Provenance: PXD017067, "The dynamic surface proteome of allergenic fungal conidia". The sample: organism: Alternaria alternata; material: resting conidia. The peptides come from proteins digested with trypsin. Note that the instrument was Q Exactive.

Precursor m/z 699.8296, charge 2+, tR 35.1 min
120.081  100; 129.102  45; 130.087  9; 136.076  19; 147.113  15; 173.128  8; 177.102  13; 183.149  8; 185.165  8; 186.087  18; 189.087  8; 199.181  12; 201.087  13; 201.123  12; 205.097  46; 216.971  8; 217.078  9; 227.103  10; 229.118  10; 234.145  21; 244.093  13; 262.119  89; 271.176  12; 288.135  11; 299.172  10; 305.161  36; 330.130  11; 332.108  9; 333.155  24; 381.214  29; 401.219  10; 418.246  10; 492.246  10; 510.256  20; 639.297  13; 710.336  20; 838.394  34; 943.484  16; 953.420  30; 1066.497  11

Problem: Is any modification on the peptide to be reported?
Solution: No, none to report.

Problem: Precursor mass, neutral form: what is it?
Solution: 1397.645 Da, calculated as (m/z − 1.00728) × 2.

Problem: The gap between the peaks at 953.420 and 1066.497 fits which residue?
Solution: Difference 113.077, in line with leucine or isoleucine (L/I) (residue mass 113.084).

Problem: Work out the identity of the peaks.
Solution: 120.081 (imm. F), 129.102 (y1-H2O), 130.087 (y1-NH3), 147.113 (y1), 177.102 (a2), 186.087 (internal-GGA), 201.087 (internal-AE), 201.123 (internal-LD-CO), 205.097 (b2), 229.118 (internal-LD), 234.145 (y2), 244.093 (internal-DGA), 262.119 (b3), 299.172 (internal-GGAL), 305.161 (a4), 330.130 (internal-AEE), 333.155 (b4), 381.214 (y3), 492.246 (y4-H2O), 510.256 (y4), 639.297 (y5), 710.336 (y6), 838.394 (y8), 953.420 (y9), 1066.497 (y10)

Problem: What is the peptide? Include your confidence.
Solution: FGGALDGAAEEFSK
Confidence: 99%

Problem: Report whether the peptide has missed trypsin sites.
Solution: No missed cleavages.